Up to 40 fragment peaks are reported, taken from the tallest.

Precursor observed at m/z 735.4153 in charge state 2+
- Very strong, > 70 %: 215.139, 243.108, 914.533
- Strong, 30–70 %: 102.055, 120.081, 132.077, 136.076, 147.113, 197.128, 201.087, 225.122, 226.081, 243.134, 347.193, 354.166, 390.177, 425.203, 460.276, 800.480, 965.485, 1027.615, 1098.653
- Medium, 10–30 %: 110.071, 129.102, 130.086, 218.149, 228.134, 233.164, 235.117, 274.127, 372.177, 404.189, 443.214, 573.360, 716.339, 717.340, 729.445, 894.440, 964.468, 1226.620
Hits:
1. ELEALNAK[Formyl]LLAEK | 90%
Calculated mass: 1468.8137 Da; Matched intensity: 59%; Backbone bonds with an ion: 10 of 12; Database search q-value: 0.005
Fragment matches: 102.055: a1 | 129.102: y1-H2O | 130.086: y1-NH3 | 147.113: y1 | 201.087: internal EA | 215.139: a2 | 225.122: b2-H2O | 228.134: internal LN | 243.134: b2 | 347.193: y3 | 354.166: b3-H2O | 372.177: b3 | 425.203: b4-H2O | 443.214: b4 | 460.276: y4 | 573.360: y5 | 729.445: y6 | 800.480: y7 | 914.533: y8 | 1027.615: y9 | 1098.653: y10

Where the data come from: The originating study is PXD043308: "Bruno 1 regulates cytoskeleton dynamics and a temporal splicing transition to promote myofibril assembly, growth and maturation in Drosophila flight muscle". Origin (species): Drosophila melanogaster. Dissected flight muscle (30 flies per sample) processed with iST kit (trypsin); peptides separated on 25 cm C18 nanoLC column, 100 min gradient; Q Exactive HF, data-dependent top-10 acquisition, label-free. Conditions of this sample: material: flight muscle. The protein sample was treated with trypsin for digestion. Peptides were fragmented with HCD and the spectra were recorded on Q Exactive HF.